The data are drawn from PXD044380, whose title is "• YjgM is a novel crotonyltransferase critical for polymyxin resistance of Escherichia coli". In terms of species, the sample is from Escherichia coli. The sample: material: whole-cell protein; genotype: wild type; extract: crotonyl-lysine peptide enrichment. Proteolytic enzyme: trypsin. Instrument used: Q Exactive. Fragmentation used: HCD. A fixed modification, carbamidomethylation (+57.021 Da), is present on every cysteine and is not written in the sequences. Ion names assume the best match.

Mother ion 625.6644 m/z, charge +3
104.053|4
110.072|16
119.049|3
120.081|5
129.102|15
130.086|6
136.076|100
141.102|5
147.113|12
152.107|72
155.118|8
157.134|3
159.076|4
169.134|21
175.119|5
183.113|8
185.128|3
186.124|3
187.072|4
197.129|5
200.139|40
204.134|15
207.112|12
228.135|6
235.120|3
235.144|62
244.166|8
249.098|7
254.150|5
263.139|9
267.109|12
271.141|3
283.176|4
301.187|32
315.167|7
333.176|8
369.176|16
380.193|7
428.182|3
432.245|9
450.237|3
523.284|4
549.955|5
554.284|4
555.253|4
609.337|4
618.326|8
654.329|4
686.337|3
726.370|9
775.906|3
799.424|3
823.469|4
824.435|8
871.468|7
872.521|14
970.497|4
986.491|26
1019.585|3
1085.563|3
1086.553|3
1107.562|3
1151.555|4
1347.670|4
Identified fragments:
147.113: y1
204.134: y2
301.187: y3
970.497: y8
1107.562: y9
554.284: y9 2+
726.370: y13 2+
775.906: y14 2+
824.435: y15 2+
549.955: y15 3+
228.135: b2
129.102: y1-H2O
130.086: y1-NH3
186.124: y2-H2O
283.176: y3-H2O
200.139: a2
254.150: internal PVG
104.053: imm. M
110.072: imm. H
Proposed peptides:
  NIPVGSTVHNVEMK[Crotonyl]PGK	99%
PTMs: crotonylation on K14
Theoretical neutral mass: 1873.9720 Da
Intensity explained: 27%
Bonds covered: 8 of 16
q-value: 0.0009
Protein: Large ribosomal subunit protein uL2 (rplB, P60424)
Observed mass: 1873.971 Da
Order not shown by the fragments: N1-I2, G5-V8, N10-K14